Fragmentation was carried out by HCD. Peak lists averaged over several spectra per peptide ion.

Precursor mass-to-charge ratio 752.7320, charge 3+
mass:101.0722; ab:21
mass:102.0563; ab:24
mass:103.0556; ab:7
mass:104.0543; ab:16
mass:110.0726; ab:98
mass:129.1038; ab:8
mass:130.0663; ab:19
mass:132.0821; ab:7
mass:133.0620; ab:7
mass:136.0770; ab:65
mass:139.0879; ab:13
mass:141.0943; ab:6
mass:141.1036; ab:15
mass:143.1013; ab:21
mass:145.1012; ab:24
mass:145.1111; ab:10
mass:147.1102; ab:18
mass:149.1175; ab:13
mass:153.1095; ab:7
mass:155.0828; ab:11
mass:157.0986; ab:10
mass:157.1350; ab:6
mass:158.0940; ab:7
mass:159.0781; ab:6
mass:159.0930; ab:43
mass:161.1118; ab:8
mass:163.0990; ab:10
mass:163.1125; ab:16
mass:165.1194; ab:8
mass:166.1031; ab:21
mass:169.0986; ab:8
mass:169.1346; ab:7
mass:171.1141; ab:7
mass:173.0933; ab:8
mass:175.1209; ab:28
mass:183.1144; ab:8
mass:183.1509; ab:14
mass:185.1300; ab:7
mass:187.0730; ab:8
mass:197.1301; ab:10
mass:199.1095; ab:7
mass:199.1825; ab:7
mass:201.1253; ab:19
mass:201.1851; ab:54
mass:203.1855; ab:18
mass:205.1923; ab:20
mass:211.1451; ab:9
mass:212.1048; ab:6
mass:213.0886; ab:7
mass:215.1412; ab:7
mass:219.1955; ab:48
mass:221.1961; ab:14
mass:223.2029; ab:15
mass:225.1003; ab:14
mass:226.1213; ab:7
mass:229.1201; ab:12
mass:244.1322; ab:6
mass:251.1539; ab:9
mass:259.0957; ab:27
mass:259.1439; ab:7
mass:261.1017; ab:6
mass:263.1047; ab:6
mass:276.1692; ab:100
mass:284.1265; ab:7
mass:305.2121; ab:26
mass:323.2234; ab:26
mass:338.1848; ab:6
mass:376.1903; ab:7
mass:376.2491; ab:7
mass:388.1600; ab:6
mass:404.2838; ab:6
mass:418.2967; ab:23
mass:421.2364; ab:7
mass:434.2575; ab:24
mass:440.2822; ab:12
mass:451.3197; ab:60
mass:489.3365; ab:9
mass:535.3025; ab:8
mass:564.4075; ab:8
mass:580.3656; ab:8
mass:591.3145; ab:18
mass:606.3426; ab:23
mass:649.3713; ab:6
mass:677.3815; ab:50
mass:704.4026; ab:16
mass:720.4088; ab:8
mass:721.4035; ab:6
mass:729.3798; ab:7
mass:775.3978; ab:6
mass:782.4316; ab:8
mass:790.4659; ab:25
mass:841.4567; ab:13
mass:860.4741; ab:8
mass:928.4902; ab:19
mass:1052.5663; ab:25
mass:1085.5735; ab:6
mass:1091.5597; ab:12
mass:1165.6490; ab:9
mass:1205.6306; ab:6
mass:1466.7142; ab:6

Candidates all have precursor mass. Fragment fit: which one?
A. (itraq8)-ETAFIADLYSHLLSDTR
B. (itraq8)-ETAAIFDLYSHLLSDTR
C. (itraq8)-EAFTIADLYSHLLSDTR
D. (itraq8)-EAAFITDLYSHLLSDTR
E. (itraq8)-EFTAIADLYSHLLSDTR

(itraq8)-ETAAIFDLYSHLLSDTR, choice B. The b and y ion matches total 13 for A, 15 for B, 11 for C, 11 for D and 11 for E.

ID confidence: very strong, 99%
Fragment annotation: 175.1209 y1; 276.1692 y2; 591.3145 y5; 704.4026 y6; 841.4567 y7; 421.2364 y7^2; 928.4902 y8; 1091.5597 y9; 434.2575 b1; 535.3025 b2; 606.3426 b3; 677.3815 b4; 790.4659 b5; 1052.5663 b7; 1165.6490 b8; 158.0940 y1-NH3; 259.1439 y2-NH3; 226.1213 internal-TAA-H2O; 244.1322 internal-TAA; 338.1848 internal-SHL; 376.1903 internal-IFD; 388.1600 internal-YSH; 102.0563 imm(E); 110.0726 imm(H); 136.0770 imm(Y); 305.2121 whole tag